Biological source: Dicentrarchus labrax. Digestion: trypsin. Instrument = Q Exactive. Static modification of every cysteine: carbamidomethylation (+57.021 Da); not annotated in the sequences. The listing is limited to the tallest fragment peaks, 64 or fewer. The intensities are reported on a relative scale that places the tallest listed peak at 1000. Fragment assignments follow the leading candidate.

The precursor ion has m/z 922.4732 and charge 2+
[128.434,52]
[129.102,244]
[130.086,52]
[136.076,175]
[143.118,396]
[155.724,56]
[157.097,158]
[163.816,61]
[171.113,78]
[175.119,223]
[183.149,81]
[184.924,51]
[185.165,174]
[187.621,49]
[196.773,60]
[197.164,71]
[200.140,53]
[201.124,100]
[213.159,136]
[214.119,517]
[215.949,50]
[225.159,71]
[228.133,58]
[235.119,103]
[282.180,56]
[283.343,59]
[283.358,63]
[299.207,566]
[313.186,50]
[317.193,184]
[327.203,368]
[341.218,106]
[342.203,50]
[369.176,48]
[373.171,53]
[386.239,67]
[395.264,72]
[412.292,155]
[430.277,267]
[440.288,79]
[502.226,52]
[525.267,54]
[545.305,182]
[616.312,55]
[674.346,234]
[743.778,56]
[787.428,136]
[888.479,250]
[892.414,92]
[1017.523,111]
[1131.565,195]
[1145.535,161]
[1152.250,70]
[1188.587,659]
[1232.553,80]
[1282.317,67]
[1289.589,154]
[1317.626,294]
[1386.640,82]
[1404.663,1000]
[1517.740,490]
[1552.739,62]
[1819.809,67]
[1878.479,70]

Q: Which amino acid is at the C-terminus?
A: R (arginine).

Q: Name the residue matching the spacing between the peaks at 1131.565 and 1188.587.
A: The gap is 57.022, which matches glycine (G), residue mass 57.021.

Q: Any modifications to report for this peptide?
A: No, none to report.

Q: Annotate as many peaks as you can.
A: 175.119 y1 +R, 317.193 y3 +AA, 430.277 y4 +I, 545.305 y5 +D, 674.346 y6 +E, 787.428 y7 +I, 888.479 y8 +T, 1017.523 y9 +E, 1131.565 y10 +N, 1188.587 y11 +G, 1317.626 y12 +E, 1404.663 y13 +S, 1517.740 y14 +I, 157.097 b2 +GV, 214.119 b3 +G, 327.203 b4 +I, 440.288 b5 +I, 1386.640 y13-H2O, 129.102 a2, 299.207 a4, 412.292 a5, 143.118 int GI-CO, 171.113 int GI, 201.124 int IS

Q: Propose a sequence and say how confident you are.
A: GVGIISEGNETIEDIAAR (near certain)

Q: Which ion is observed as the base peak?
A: Ion: y13. m/z: 1404.663. Corresponds to the last 13 residues (SEGNETIEDIAAR), charge 1+.

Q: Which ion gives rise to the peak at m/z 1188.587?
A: The identity of the m/z 1188.587 peak is y11: the last 11 residues (GNETIEDIAAR), charge 1+.

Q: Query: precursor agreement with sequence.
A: The calculated m/z is 922.4734, so the error is -0.3 ppm.